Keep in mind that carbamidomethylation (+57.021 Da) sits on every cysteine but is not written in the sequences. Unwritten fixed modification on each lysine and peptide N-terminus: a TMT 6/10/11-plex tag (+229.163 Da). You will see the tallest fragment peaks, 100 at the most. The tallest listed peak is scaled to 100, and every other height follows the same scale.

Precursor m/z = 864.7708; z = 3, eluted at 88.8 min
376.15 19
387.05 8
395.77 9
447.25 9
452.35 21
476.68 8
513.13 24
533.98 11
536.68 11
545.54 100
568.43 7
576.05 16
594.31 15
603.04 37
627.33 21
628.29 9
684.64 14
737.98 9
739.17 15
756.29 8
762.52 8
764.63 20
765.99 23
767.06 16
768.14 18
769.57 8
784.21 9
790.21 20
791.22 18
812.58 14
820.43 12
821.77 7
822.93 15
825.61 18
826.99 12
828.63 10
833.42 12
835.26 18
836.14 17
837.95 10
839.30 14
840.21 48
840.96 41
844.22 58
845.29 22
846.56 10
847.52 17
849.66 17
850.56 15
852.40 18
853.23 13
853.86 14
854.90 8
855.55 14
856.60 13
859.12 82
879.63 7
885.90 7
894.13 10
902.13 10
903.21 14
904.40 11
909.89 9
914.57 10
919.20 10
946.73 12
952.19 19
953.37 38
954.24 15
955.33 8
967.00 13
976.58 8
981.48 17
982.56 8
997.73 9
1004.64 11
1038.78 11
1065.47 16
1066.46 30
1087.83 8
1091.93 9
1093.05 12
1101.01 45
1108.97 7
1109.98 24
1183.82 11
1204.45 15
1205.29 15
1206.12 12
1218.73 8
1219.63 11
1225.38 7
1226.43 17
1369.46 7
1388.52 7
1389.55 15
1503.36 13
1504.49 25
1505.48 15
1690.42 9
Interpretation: YPYLWLCYN[Deamidated]GEIYNHK
Posterior probability: 95%
Bond coverage: 11 of 15; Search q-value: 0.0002; Precursor neutral mass: 2591.291 Da; Order not fixed by the main ion series: P2-W5, G10-E11
Ions assigned:
545.54 → y7^2
1101.01 → y15^2
603.04 → y8^2
513.13 → y2
627.33 → y3
764.63 → y10^2
790.21 → y4
376.15 → y1
952.19 → b5
1065.47 → b6
1204.45 → y8
903.21 → y5
684.64 → y9^2
1503.36 → b9
902.13 → b12^2
628.29 → y3 iso1
395.77 → y4^2
476.68 → b5^2
1225.38 → b7
1108.97 → b15^2
1388.52 → b8

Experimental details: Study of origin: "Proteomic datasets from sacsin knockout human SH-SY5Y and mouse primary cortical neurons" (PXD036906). The origin of the sample is Mus musculus. The proteins had been digested by trypsin. Precursor fragmentation: CID. The fragment scans are low resolution (about ±0.5 m/z).